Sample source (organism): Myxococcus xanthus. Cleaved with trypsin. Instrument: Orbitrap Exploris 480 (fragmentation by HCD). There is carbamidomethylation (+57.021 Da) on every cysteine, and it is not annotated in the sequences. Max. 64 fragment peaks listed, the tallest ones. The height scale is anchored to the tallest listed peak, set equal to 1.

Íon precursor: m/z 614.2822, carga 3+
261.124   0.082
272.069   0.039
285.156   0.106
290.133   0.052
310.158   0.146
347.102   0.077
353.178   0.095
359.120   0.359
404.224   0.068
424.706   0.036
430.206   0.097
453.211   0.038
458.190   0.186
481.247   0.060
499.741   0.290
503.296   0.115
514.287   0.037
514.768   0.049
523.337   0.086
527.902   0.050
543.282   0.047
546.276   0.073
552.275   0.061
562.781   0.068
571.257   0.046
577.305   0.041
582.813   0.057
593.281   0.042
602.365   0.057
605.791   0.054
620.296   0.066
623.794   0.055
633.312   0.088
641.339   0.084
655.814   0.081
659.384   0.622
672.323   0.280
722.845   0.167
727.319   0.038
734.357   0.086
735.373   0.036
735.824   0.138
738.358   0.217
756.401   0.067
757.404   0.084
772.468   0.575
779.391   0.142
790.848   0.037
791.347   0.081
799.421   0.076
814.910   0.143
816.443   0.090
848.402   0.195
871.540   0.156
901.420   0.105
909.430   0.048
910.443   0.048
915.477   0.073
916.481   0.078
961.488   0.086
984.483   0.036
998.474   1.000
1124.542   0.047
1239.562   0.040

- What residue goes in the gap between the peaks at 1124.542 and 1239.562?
  The two peaks differ by 115.020; this matches aspartate (D), residue mass 115.027.

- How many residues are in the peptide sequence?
  15 amino acid residues.

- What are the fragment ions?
  353.178 [b3-H2O]; 424.706 [y7²⁺]; 481.247 [y8²⁺]; 546.276 [y4]; 562.781 [y9²⁺]; 620.296 [y10²⁺]; 633.312 [y5]; 655.814 [y11²⁺]; 727.319 [y12-NH3²⁺]; 734.357 [y6]; 735.824 [y12²⁺]; 790.848 [y13-H2O²⁺]; 791.347 [y13-NH3²⁺]; 848.402 [y7]; 961.488 [y8]; 1124.542 [y9]; 1239.562 [y10]

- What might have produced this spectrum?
  ELQCADYLNTSHYAR - secure
Apparently also in the isolation window: TKPYWVYDR, charge 2, m/z 614.31; its peaks: 453.211 [y3]; 552.275 [y4]; 738.358 [y5]; 901.420 [y6]; 998.474 [y7]